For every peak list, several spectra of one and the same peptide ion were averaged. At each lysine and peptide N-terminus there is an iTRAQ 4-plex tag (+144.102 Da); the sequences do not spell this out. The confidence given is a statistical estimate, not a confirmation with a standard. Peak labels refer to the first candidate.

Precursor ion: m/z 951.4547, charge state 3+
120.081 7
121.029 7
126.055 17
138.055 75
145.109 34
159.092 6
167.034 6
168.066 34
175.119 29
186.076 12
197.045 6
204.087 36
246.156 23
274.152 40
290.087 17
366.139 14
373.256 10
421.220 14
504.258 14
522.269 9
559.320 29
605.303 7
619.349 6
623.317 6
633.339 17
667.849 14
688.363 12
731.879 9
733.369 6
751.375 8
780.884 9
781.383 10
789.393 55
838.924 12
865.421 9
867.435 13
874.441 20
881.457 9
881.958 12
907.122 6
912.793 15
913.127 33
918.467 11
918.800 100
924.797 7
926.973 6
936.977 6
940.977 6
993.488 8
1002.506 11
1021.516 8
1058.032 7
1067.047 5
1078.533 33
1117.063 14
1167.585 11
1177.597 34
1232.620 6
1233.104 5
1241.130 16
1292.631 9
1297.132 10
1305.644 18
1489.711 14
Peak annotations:
- 175.119: y(1)
- 373.256: y(3)
- 559.320: y(5)
- 688.363: y(6)
- 874.441: y(7)
- 1021.516: y(8)
- 1078.533: y(9)
- 1177.597: y(10)
- 1292.631: y(11)
- 274.152: b(1)
- 421.220: b(2)
- 522.269: b(3)
- 623.317: b(4)
- 751.375: b(5)
- 865.421: b(6)
- 633.339: b(8)^2
- 1489.711: y(13)-H3PO4
- 881.457: y(14)-H3PO4^2
- 1002.506: y(16)-H3PO4^2
- 1117.063: y(18)-H3PO4^2
- 1167.585: y(19)-H3PO4^2
- 504.258: b(3)-H2O
- 605.303: b(4)-H2O
- 733.369: b(5)-H2O
- 667.849: b(9)-H3PO4^2
- 731.879: b(10)-H3PO4^2
- 789.393: b(11)-H3PO4^2
- 838.924: b(12)-H3PO4^2
- 867.435: b(13)-H3PO4^2
- 940.977: b(14)-H3PO4^2
- 246.156: a(1)
- 918.800: precursor-H3PO4^3
- 120.081: Imm-F
- 159.092: Imm-W
- 145.109: whole tag
- 881.958: y(14)-H3PO4^2 M+1
Possible peptides:
#1 EFTTQNQKS(+79.97)QDVGFWEGEVVR [99%]
PTMs: phosphorylation on S9
Theoretical neutral mass: 2851.3422 Da
Backbone bonds with an ion: 16 of 20
From protein: LIM domain and actin-binding protein 1 (Lima1, Q9ERG0)
Protein's organism: Mus musculus

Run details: The sample was obtained from Mus musculus. Fragmented using HCD.